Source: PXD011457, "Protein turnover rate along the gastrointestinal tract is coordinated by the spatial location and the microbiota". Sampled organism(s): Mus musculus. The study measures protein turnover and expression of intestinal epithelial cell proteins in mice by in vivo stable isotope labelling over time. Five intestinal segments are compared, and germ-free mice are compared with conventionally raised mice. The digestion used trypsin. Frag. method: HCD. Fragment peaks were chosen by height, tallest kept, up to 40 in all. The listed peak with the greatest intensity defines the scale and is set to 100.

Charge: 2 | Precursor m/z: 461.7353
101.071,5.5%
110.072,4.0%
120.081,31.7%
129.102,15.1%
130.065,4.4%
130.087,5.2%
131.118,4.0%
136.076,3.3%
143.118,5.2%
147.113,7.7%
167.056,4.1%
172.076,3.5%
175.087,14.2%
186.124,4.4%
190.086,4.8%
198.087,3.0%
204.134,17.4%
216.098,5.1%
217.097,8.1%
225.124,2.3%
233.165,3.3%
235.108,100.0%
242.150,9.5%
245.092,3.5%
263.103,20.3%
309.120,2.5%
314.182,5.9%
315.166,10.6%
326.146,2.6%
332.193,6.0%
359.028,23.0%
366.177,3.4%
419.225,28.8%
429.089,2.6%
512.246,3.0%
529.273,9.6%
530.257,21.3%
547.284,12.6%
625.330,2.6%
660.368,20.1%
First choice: DFLQSQGK - 99%
Mods: none; Molecular formula: C40H63N11O14; Calculated mass: 921.4556 Da; Error: +0.5 ppm; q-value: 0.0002; Protein match: Aminopeptidase B (Rnpep, Q8VCT3); Protein positions: 593-600; Species: Mus musculus; Measured neutral mass: 921.456 Da
Ion assignments: 101.071 imm Q | 120.081 imm F | 129.102 y_1-H2O | 130.087 y_1-NH3 | 147.113 y_1 | 186.124 y_2-H2O | 198.087 int. QS-H2O | 204.134 y_2 | 216.098 int. QS | 235.108 a_2 | 242.150 int. LQ | 245.092 b_2-H2O | 263.103 b_2 | 314.182 y_3-H2O | 315.166 y_3-NH3 | 332.193 y_3 | 419.225 y_4 | 529.273 y_5-H2O | 530.257 y_5-NH3 | 547.284 y_5 | 660.368 y_6